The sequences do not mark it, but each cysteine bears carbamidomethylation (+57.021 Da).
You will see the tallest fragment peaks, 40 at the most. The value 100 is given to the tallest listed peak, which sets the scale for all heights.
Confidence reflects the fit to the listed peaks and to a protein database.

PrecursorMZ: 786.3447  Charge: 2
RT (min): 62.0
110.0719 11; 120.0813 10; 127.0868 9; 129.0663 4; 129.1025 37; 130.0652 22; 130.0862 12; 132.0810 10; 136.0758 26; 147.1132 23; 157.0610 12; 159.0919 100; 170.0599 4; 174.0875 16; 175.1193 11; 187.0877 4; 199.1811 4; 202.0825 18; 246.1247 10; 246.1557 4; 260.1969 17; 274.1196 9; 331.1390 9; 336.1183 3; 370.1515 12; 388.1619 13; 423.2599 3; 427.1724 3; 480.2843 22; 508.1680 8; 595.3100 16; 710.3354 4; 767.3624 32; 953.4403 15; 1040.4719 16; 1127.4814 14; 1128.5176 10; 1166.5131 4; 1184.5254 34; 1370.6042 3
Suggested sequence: NSWGSSWGDDGYIK (very high, 99%)
Modified residues: none | Theoretical neutral mass: 1570.6688 Da | Backbone bonds with an ion: 11 of 13 | Precursor neutral mass: 1570.675 Da | Residues whose order the peaks leave open: N1-S2, G4-S5
Marked peaks: 159.0919 (immonium W) | 129.1025 (y1-H2O) | 1184.5254 (y11) | 767.3624 (y7) | 136.0758 (immonium Y) | 147.1132 (y1) | 480.2843 (y4) | 202.0825 (b2) | 260.1969 (y2) | 595.3100 (y5) | 1040.4719 (y9) | 174.0875 (a2) | 953.4403 (y8) | 388.1619 (b3) | 130.0862 (y1-NH3) | 370.1515 (b3-H2O) | 246.1247 (int. SW-CO) | 274.1196 (int. SW) | 331.1390 (int. SWG) | 1166.5131 (y11-H2O) | 710.3354 (y6) | 427.1724 (b4-H2O) | 423.2599 (y3) | 1370.6042 (y12) | 336.1183 (int. DGY)

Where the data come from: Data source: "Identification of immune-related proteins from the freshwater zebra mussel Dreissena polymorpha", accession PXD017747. Sampled organism(s): Dreissena polymorpha. The peptides come from proteins digested with trypsin. Mass spectrometer: Q Exactive HF.